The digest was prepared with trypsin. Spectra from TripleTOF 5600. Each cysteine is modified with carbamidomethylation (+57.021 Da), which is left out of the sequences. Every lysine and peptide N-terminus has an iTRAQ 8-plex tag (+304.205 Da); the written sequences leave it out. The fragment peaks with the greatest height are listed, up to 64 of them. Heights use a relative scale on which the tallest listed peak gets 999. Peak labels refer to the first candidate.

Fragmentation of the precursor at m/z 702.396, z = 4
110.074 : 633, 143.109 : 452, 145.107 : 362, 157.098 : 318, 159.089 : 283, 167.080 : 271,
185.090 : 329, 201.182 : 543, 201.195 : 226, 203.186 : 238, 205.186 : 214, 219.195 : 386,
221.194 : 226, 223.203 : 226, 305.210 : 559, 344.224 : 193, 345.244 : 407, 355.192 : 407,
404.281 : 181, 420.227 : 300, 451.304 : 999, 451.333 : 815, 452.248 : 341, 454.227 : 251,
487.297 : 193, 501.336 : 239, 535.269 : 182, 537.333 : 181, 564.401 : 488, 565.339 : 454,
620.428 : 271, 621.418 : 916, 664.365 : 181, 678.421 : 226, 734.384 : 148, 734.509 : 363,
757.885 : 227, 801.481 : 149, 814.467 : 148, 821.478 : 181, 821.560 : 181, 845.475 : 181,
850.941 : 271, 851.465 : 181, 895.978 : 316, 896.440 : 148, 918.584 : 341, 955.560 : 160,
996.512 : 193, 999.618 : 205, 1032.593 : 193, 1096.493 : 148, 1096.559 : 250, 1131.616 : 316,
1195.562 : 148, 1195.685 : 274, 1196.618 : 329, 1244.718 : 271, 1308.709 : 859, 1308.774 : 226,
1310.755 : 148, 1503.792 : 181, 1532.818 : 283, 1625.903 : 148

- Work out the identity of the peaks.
  y2 564.401, y3 621.418, y4 734.509, y6 918.584, b1 452.248, b2 565.339, b3 678.421, b7 1096.559, b9 1308.709, b11 1532.818, b2-CH4SO 501.336, b11-H2O++ 757.885, b12-H2O++ 850.941, a2 537.333, imm. H 110.074, imm. W 159.089

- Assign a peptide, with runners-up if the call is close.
  M(ox)LISSEDVLHSWAVPSLGLK [0.99]

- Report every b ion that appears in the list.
  b1, b2, b3, b7, b9 and b11.

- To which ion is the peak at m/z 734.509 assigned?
  m/z 734.509 is due to y4, that is, the last 4 residues (LGLK), charge 1+.

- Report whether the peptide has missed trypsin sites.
  None present.

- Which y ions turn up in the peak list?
  y2, y3, y4 and y6.